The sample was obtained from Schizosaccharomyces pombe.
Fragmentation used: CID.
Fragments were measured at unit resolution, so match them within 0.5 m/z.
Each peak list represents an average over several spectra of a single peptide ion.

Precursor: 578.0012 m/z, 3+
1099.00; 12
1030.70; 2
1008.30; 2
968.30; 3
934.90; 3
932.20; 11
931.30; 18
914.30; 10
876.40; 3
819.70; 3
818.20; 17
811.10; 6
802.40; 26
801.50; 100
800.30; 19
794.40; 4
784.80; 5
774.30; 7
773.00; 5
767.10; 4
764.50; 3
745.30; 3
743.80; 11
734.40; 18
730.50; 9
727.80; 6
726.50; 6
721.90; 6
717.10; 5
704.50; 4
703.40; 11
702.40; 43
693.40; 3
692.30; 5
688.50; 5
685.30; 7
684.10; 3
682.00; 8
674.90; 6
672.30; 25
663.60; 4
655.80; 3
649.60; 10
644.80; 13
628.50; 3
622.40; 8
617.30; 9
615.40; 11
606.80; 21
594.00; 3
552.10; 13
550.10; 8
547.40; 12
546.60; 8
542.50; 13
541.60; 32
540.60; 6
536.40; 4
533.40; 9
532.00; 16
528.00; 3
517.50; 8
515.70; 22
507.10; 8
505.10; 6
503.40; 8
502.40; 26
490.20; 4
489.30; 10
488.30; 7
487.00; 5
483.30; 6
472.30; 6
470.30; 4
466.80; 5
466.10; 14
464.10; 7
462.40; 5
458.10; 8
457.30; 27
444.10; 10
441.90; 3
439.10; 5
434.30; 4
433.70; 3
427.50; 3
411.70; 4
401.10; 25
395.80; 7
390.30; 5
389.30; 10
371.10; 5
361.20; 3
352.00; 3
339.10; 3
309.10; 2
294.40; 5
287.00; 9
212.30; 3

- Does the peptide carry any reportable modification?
  The answer is no.

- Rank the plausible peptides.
  1) FVELQNSIVSLLELK, probability 0.99

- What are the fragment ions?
  389.30 is y3, 466.10 is b8 2+, 489.30 is b4, 490.20 is b4 13C, 502.40 is y4, 503.40 is y4 13C, 515.70 is b9 2+, 606.80 is b11-H2O 2+, 615.40 is y5, 617.30 is b5, 622.40 is y11 2+, 672.30 is b12 2+, 702.40 is y6, 703.40 is y6 13C, 743.80 is y13 2+, 801.50 is y7, 802.40 is y7 13C, 818.20 is b7, 931.30 is b8, 932.20 is b8 13C

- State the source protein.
  SWR1-complex protein 4 (swc4, O14308), residues 388 to 402.

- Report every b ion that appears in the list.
  b4, b5, b7, b8, b9 and b12.

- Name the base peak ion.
  The m/z 801.50 peak is y7, meaning the last 7 residues (VSLLELK), charge 1+.